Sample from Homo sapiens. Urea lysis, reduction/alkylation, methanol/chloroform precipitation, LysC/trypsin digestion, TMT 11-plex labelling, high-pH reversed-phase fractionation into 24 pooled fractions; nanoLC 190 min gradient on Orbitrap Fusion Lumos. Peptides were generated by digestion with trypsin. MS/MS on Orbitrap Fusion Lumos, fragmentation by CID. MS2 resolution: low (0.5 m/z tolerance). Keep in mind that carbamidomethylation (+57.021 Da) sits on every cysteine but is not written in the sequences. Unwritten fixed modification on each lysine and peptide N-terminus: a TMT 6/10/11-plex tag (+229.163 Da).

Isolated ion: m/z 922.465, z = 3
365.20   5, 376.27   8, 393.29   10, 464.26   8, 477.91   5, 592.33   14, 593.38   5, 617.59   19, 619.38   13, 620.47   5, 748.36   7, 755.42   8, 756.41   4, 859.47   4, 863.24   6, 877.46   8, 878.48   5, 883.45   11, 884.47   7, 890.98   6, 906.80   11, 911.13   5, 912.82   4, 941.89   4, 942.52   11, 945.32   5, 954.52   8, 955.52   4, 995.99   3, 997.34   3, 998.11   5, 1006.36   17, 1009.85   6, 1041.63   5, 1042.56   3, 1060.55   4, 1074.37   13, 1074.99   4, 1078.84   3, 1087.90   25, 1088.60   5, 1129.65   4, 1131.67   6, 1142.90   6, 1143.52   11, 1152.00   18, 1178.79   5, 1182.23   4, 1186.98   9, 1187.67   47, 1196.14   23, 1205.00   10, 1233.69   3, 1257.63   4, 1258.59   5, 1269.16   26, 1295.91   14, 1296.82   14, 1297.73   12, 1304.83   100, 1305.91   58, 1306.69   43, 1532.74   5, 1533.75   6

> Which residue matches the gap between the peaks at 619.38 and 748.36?
They sit 128.98 apart, and that matches glutamate (E) (residue mass 129.04).

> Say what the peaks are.
- 365.20: a1
- 376.27: y1
- 393.29: b1
- 464.26: b2
- 592.33: b3
- 593.38: b3 iso1
- 617.59: y8++
- 619.38: y3
- 620.47: y3 iso1
- 748.36: y4
- 755.42: b4
- 756.41: b4 iso1
- 859.47: y5-H2O
- 863.24: y12++
- 877.46: y5
- 878.48: y5 iso1
- 883.45: b5
- 884.47: b5 iso1
- 906.80: y13++
- 941.89: y14++
- 954.52: b6
- 955.52: b6 iso1
- 1006.36: y15++
- 1041.63: b7
- 1042.56: b7 iso1
- 1074.37: b16++
- 1087.90: y16++
- 1129.65: y7-NH3
- 1152.00: y17++
- 1233.69: y8
- 1257.63: b9-H2O
- 1258.59: b9-NH3
- 1532.74: b11
- 1533.75: b11 iso1

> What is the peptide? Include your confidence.
YAQYQASSFQESLREENEK - very strong

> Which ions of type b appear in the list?
b1, b2, b3, b4, b5, b6, b7, b11 and b16.

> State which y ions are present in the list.
y1, y3, y4, y5, y8, y12, y13, y14, y15, y16 and y17.